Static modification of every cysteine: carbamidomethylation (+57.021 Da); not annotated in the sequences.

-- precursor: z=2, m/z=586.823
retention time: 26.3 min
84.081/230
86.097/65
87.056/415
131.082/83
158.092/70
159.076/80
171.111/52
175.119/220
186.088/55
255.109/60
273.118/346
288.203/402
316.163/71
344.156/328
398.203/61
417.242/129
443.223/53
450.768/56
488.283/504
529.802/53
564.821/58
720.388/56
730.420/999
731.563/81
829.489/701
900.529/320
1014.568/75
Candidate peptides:
#1 ASNAVK[GG]AEIR (99%)
Modifications: a diglycine remnant of ubiquitin on K6
Calculated mass: 1171.6309 Da
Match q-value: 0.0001
Protein: Serine/threonine-protein phosphatase 2A 65 kDa regulatory subunit A beta isoform (Ppp2r1b, Q7TNP2)
Protein positions: 170-179
Neutral mass: 1171.631 Da
Stretches of unproven order: A1-S2
Fragment ions:
86.097 → imm. L/I
87.056 → imm. N
131.082 → a_2
158.092 → y_1-NH3
159.076 → b_2
171.111 → AV internal
175.119 → y_1
186.088 → NA internal
255.109 → b_3-H2O
273.118 → b_3
288.203 → y_2
316.163 → a_4
344.156 → b_4
417.242 → y_3
443.223 → b_5
450.768 → y_7(2+)
488.283 → y_4
730.420 → y_5
829.489 → y_6
900.529 → y_7
1014.568 → y_8

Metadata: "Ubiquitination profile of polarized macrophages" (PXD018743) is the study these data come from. Species: Mus musculus. The peptides result from digestion with trypsin. The instrument was Q Exactive, and the fragmentation method was HCD.